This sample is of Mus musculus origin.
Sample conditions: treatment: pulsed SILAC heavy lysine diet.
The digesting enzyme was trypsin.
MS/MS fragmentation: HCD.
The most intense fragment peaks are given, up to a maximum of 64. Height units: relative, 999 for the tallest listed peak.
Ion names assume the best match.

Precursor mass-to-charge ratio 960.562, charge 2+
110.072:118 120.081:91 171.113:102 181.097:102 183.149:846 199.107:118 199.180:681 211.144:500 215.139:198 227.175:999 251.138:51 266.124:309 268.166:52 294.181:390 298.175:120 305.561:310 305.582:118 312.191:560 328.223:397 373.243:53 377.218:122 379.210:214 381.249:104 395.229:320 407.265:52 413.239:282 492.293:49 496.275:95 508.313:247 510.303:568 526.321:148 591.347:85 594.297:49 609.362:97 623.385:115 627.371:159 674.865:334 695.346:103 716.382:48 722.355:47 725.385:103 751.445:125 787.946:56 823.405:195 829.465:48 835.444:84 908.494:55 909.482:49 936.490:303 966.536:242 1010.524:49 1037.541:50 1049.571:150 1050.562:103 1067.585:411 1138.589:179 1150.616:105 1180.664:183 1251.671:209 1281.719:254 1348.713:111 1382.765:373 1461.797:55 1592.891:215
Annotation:
mz,ion
373.243,y3
510.303,y4
623.385,y5
751.445,y6
966.536,y8
1067.585,y9
1180.664,y10
1281.719,y11
1382.765,y12
1592.891,y14
227.175,b2
328.223,b3
492.293,y4-H2O
1049.571,y9-H2O
1050.562,y9-NH3
787.946,y14-H2O²⁺
407.265,b4-H2O
829.465,b15-H2O²⁺
199.180,a2
294.181,int LTP-H2O
312.191,int LTP
379.210,int QIH
413.239,int TPIT
526.321,int PITTL
627.371,int PITTLT
110.072,immonium H
Interpretation: LLTPITTLTSQQIHQIL (99%)
Molecular formula: C87H150N22O26; Matched intensity: 53%; Bond coverage: 11 of 16; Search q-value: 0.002; Protein match: Collagen alpha-3(VI) chain (Col6a3, E9PWQ3); Species: Mus musculus; Order taken from the database: P4-I5, S10-Q11, Q15-L17